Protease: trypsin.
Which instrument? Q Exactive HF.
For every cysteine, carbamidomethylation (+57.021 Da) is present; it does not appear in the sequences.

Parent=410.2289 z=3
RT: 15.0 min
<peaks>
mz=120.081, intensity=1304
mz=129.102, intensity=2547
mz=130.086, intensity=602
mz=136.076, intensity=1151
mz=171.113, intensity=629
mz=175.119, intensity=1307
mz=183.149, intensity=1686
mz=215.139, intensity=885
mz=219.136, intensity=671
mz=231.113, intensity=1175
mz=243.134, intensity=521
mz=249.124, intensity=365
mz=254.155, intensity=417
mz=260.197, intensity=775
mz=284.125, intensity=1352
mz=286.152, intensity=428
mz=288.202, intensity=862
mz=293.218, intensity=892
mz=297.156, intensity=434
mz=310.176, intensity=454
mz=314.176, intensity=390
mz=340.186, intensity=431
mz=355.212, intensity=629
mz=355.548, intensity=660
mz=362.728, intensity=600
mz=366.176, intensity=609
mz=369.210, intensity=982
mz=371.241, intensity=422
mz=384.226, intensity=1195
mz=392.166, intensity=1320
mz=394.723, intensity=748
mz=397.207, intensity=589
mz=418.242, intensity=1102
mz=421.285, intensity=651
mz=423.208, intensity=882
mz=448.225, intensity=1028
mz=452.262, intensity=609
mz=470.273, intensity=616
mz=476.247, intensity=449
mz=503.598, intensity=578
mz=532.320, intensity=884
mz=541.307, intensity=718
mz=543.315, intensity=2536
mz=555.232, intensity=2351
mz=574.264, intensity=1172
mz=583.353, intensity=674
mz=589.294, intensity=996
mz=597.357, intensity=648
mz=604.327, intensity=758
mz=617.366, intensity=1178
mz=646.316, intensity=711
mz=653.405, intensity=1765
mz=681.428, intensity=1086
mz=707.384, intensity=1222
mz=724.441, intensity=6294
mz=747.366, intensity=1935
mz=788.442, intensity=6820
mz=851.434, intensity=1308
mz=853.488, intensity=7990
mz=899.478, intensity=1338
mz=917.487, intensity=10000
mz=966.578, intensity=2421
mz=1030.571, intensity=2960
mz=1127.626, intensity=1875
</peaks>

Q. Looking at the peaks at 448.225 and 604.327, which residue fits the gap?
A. The difference is 156.102, which corresponds to arginine (R), residue mass 156.101.

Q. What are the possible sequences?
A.
1) TPLEALRPGM[Oxidation]K [confident, 99%]

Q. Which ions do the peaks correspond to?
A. [(448.225, "y(4)"), (604.327, "y(5)"), (788.442, "y(7)"), (394.723, "y(7)²⁺"), (917.487, "y(8)"), (1030.571, "y(9)"), (1127.626, "y(10)"), (129.102, "y(1)-H2O"), (130.086, "y(1)-NH3"), (384.226, "y(4)-CH4SO"), (653.405, "y(6)-CH4SO"), (724.441, "y(7)-CH4SO"), (362.728, "y(7)-CH4SO²⁺"), (853.488, "y(8)-CH4SO"), (899.478, "y(8)-H2O"), (966.578, "y(9)-CH4SO"), (171.113, "a(2)"), (340.186, "PLE internal"), (470.273, "EALR internal")]

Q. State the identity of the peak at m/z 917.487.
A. The identity of the m/z 917.487 peak is y(8): the last 8 residues (EALRPGMK), charge 1+.